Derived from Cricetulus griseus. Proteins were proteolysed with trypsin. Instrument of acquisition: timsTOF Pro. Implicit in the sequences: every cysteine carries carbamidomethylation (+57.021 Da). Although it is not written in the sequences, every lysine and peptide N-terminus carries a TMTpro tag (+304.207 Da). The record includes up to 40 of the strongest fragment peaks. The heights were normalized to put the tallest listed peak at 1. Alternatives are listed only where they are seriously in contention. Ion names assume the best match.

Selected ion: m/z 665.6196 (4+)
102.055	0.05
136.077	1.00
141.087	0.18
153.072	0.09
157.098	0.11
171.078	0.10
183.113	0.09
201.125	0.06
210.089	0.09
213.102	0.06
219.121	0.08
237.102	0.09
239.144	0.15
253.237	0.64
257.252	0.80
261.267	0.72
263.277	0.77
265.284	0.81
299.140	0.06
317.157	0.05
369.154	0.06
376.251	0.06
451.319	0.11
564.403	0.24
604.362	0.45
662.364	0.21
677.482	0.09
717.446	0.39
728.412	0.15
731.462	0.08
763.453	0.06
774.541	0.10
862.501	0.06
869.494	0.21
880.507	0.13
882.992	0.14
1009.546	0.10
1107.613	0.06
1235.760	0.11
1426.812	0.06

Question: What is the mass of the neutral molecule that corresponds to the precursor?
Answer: The neutral mass is 2658.449 Da, from (m/z − 1.00728) × 4.

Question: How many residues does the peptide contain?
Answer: Residues: 19.

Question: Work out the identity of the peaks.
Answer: y1 451.319; y2 564.403; y3 677.482; y4 774.541; b1 376.251; b3 604.362; b4 717.446; b5 880.507; b6 1009.546; b5-H2O 862.501; Imm-E 102.055; Imm-Y 136.077

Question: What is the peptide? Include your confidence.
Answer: AIDIYEQVGTSAMDSPLLK 99%

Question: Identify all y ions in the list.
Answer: y1, y2, y3 and y4.

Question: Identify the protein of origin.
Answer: Alpha-soluble NSF attachment protein isoform X2 (Napa, A0A8C2LIB4), residues 181 to 199 (other genes whose proteins hold it: 1).

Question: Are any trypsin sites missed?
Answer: No.

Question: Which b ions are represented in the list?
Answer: b1, b3, b4, b5 and b6.